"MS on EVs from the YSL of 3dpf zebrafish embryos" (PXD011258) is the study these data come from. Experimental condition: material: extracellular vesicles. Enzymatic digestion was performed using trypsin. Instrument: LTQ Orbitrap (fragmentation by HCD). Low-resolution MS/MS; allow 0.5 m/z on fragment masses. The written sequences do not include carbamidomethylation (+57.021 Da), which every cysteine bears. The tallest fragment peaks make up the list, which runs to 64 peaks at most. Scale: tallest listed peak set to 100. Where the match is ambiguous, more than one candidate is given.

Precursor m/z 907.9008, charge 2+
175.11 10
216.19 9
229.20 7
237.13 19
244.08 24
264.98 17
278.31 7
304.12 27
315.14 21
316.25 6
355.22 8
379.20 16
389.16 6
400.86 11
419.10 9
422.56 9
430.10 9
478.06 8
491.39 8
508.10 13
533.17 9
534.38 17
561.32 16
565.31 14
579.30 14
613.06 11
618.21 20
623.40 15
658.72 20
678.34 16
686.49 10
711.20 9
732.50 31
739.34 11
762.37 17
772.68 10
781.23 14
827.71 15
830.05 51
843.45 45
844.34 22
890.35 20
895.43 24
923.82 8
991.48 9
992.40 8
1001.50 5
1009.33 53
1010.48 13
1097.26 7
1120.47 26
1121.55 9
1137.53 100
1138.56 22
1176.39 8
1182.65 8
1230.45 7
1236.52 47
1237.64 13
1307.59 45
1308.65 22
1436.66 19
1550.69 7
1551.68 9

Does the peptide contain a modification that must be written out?
None to report.

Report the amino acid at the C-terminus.
The residue is arginine (R).

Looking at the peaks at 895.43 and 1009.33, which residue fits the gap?
The difference is 113.90, which corresponds to asparagine (N), residue mass 114.04.

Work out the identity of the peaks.
175.11 y1 +R, 304.12 y2 +E, 419.10 y3 +D, 618.21 y5 +AQ, 732.50 y6 +N, 895.43 y7 +Y, 1009.33 y8 +N, 1137.53 y9 +Q, 1236.52 y10 +V, 1307.59 y11 +A, 1436.66 y12 +E, 1550.69 y13 +N, 264.98 b2 +TY, 379.20 b3 +N, 508.10 b4 +E, 579.30 b5 +A, 678.34 b6 +V, 991.48 y8-H2O, 1120.47 y9-NH3, 561.32 b5-H2O, 237.13 a2, 1010.48 y8 isotope, 1121.55 y9-NH3 isotope, 1138.56 y9 isotope, 1237.64 y10 isotope, 1308.65 y11 isotope

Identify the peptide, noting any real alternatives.
1. TYNEAVQNYNAQDER - 0.99